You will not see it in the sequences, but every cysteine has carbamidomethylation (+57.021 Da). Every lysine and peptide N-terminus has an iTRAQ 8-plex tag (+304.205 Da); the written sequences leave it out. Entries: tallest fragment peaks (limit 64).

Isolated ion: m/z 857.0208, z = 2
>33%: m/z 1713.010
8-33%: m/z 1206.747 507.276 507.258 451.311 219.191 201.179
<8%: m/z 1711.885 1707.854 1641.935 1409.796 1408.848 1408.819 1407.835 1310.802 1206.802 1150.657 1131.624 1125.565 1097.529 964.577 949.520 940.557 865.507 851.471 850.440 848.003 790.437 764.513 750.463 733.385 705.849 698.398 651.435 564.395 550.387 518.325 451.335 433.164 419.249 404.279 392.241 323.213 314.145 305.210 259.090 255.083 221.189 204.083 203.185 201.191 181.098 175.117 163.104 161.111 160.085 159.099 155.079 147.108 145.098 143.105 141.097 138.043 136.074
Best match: SDPFVVLSLK [almost certain]
Matched intensity: 23%; Protein match: Synaptotagmin (Ahy_A01g001268, A0A445EMS9); Position in protein: 469-478; Species: Arachis hypogaea; Order not shown by the fragments: P3-V5
Matched peaks:
| m/z | ion |
|---|---|
| 305.210 | tag ion |
| 392.241 | b1 |
| 451.311 | y1 |
| 507.276 | b2 |
| 564.395 | y2 |
| 651.435 | y3 |
| 733.385 | b4-H2O |
| 764.513 | y4 |
| 848.003 | parent-H2O 2+ |
| 850.440 | b5 |
| 949.520 | b6 |
| 1131.624 | b8-H2O |
| 1206.747 | y8 |

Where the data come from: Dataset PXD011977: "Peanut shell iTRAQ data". Source organism: Arachis hypogaea. The peptides come from proteins digested with trypsin. Measured on TripleTOF 5600.